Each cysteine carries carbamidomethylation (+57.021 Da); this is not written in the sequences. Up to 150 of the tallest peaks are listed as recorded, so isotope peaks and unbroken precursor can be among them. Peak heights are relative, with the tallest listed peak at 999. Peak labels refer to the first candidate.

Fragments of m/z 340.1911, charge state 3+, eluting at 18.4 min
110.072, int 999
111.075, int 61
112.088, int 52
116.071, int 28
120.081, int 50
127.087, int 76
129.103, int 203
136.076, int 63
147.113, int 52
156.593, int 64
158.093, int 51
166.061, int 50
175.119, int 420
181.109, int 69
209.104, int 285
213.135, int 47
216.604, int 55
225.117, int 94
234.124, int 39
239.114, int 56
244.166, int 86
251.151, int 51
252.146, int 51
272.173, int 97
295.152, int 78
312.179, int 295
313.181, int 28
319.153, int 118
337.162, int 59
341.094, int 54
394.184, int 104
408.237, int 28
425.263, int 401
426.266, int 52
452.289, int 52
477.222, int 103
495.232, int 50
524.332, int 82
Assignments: y1 +R = 175.119; y2 +H = 312.179; y2^2+ = 156.593; y3 +L = 425.263; y3^2+ = 213.135; y4 +V = 524.332; b2 +HA = 209.104; b3 +Q = 337.162; b4 +G = 394.184; b5 +T = 495.232; y1-NH3 = 158.093; y2-NH3 = 295.152; y3-NH3 = 408.237; b3-H2O = 319.153; b5-H2O = 477.222; b5-H2O^2+ = 239.114; a2 = 181.109; internal LH = 251.151; imm(H) = 110.072; imm(R-NH3) = 112.088; imm(H) 13C = 111.075; y2 13C = 313.181; y3 13C = 426.266
First choice: HAQGTVLHR, 99%
Modifications: none | Elemental formula: C43H71N17O12 | Theoretical neutral mass: 1017.5468 Da | From protein: Coronin (CORO7, F7ALQ9) | Observed mass: 1017.551 Da

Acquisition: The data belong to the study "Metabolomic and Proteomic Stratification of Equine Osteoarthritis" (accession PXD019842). Biological source: Equus caballus. Recorded for this sample: material: synovial fluid; extract: ProteoMiner depleted. enzyme=trypsin. MS instrument: Q Exactive.